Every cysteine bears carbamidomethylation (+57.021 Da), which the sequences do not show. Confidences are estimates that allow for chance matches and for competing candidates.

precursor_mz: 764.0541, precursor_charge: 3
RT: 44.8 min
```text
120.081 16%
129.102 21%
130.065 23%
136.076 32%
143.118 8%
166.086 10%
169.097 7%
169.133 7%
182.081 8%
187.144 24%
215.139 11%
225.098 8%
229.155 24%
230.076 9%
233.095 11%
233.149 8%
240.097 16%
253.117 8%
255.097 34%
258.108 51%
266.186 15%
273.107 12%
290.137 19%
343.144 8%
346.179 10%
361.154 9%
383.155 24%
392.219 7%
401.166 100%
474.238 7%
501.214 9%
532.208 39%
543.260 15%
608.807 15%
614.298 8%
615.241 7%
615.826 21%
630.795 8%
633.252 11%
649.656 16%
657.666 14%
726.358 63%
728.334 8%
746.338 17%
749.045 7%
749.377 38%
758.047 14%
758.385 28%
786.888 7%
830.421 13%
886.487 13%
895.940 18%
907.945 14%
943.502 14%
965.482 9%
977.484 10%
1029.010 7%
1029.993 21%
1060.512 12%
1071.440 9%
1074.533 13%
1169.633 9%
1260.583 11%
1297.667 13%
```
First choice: TIERMGSGVERMGPAIERMGL [0.99]
Mods: none; Bond coverage: 10 of 20; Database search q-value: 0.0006; From protein: Heterogeneous nuclear ribonucleoprotein M (HNRNPM, P52272); Location: 507-527; Organism: Homo sapiens; Precursor neutral mass: 2289.140 Da; Termini: one end was not made by the enzyme; Stretches of unproven order: T1-I2, E3-R4, G6-S7, G8-E10, P14-A15, I16-E17, R18-L21
Peak annotations: 187.144: a2, 215.139: b2, 608.807: b11++, 614.298: b5-NH3, 615.826: y11++, 749.377: y14-H2O++, 758.047: precursor-H2O+++, 758.385: y14++, 786.888: b15++, 830.421: y16++, 886.487: y8, 895.940: y17++, 907.945: b17++, 943.502: y9, 965.482: y18-NH3++, 977.484: b18-NH3++, 1029.993: y19-NH3++, 1060.512: b10, 1074.533: y10

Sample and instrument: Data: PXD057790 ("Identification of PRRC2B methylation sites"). Sample organism: Homo sapiens. Sample details: strain: HEK 293T; extract: chymotrypsin digest. Proteolytic enzyme: chymotrypsin. These are HCD spectra acquired on Q Exactive.